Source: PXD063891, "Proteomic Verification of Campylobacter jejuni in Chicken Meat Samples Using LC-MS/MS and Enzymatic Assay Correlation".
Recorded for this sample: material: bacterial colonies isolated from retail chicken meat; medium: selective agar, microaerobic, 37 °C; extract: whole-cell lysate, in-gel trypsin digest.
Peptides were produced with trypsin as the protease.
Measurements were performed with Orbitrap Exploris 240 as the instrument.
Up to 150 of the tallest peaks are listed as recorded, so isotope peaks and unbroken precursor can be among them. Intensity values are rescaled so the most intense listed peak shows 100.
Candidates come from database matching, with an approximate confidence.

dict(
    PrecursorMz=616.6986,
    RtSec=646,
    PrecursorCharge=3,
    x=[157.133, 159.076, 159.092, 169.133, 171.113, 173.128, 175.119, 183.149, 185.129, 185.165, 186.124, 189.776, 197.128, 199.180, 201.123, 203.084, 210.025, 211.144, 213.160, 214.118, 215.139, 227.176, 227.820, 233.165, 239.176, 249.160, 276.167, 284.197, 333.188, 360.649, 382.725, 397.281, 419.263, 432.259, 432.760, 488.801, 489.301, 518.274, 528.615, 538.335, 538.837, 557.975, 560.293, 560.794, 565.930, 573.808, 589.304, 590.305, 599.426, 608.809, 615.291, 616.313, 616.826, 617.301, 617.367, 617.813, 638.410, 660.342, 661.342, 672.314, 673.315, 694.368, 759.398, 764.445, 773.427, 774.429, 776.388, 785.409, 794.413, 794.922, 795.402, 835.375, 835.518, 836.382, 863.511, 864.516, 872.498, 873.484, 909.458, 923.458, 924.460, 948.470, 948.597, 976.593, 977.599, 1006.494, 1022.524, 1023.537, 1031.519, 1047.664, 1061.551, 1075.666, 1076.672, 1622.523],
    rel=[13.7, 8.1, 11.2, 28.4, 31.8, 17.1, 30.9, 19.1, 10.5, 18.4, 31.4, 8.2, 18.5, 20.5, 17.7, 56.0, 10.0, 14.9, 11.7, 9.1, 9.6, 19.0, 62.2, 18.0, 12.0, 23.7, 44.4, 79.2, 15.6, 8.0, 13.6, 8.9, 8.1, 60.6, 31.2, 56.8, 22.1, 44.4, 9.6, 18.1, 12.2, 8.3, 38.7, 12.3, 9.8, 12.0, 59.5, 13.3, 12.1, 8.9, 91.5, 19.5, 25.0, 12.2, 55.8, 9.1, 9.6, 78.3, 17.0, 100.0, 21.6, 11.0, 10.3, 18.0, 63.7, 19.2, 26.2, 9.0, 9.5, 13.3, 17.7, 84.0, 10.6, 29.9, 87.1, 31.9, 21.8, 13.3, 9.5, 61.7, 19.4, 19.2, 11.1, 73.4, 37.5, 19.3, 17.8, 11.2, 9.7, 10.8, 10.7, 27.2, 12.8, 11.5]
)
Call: PQIRPTAVIVLAAGQGTR
Probability correct: 98%
Could also be: none close
Theoretical neutral mass: 1847.0741 Da | Mass error: -0.1 ppm | Matched intensity: 43% | Cleavages seen: 10 of 17 | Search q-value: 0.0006 | Neutral mass: 1847.074 Da
Peak labels: y1 = 175.12; y2 = 276.17; int(AVI) = 284.20; y3 = 333.19; b7^2+ = 382.73; int(IVLA) = 397.28; b8^2+ = 432.26; b8^2+ iso1 = 432.76; b9^2+ = 488.80; b9^2+ iso1 = 489.30; y5 = 518.27; b10^2+ = 538.34; b10^2+ iso1 = 538.84; y6 = 589.30; y6 iso1 = 590.31; y7 = 660.34; y7 iso1 = 661.34; b7 = 764.45; y8 = 773.43; y8 iso1 = 774.43; a8 = 835.52; b8 = 863.51; b8 iso1 = 864.52; y9 = 872.50; a9 = 948.60; b9 = 976.59; b9 iso1 = 977.60; a10 = 1047.66; b10 = 1075.67; b10 iso1 = 1076.67